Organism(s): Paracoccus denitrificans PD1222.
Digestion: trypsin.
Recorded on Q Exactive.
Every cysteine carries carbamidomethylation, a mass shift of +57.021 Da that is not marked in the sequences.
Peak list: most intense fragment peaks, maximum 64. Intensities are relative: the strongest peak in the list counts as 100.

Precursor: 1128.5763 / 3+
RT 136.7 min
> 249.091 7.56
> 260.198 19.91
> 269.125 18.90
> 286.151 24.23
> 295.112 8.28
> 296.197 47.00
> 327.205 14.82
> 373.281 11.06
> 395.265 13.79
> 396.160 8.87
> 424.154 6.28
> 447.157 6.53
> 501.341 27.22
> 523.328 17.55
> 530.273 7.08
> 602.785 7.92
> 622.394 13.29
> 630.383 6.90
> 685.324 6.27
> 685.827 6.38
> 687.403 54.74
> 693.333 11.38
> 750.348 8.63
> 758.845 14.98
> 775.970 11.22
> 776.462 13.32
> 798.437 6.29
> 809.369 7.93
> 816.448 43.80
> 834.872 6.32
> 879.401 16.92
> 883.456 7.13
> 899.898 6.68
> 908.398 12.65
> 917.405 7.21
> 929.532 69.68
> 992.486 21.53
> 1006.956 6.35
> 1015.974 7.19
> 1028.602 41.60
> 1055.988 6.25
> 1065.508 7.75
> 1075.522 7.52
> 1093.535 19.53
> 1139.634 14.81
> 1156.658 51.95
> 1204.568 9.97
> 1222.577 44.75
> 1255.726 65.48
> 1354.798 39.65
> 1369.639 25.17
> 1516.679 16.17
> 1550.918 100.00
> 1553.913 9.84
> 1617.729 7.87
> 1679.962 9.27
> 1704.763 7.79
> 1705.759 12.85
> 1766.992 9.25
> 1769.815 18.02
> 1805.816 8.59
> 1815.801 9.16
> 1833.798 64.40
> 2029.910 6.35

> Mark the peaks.
| m/z | ion |
|---|---|
| 260.20 | y2 |
| 373.28 | y3 |
| 501.34 | y5 |
| 630.38 | y6 |
| 687.40 | y7 |
| 816.45 | y8 |
| 929.53 | y9 |
| 1028.60 | y10 |
| 1156.66 | y11 |
| 1255.73 | y12 |
| 1354.80 | y13 |
| 1550.92 | y15 |
| 775.97 | y15^2 |
| 1679.96 | y16 |
| 1766.99 | y17 |
| 286.15 | b2 |
| 530.27 | b4 |
| 693.33 | b5 |
| 879.40 | b7 |
| 992.49 | b8 |
| 1093.54 | b9 |
| 1222.58 | b10 |
| 1369.64 | b11 |
| 685.32 | b11^2 |
| 1516.68 | b12 |
| 758.85 | b12^2 |
| 1617.73 | b13 |
| 809.37 | b13^2 |
| 1704.76 | b14 |
| 1833.80 | b15 |
| 917.41 | b15^2 |
| 2029.91 | b17 |
| 798.44 | y8-H2O |
| 1139.63 | y11-NH3 |
| 269.13 | b2-NH3 |
| 1075.52 | b9-H2O |
| 1204.57 | b10-H2O |
| 602.79 | b10-H2O^2 |
| 1769.82 | b15-CH4SO |
| 1815.80 | b15-H2O |
| 908.40 | b15-H2O^2 |
| 1006.96 | b17-NH3^2 |
| 1055.99 | b18-H2O^2 |
| 1805.82 | a15 |
| 249.09 | internal-M(ox)T |
| 295.11 | internal-FM(ox) |
| 296.20 | internal-PVV |
| 327.21 | internal-VVQ |
| 395.27 | internal-PVVV |
| 396.16 | internal-FM(ox)T |
| 424.15 | internal-EFM(ox) |
| 523.33 | internal-PVVVQ |
| 622.39 | internal-PVVVQV |
| 685.83 | b11^2 13C |
| 1705.76 | b14 13C |

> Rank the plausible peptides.
1. ERPFYGELTEFM(ox)TSEPVVVQVLEGEGAILK - 99%

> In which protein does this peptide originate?
Nucleoside diphosphate kinase (ndk, A1B2U9), residues 56 to 85.

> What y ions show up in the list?
y2, y3, y5, y6, y7, y8, y9, y10, y11, y12, y13, y15, y16 and y17.

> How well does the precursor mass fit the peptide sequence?
Computed m/z 1128.5742, giving +1.9 ppm error.

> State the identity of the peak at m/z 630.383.
Ion: y6. m/z: 630.383. Corresponds to the last 6 residues (EGAILK), charge 1+.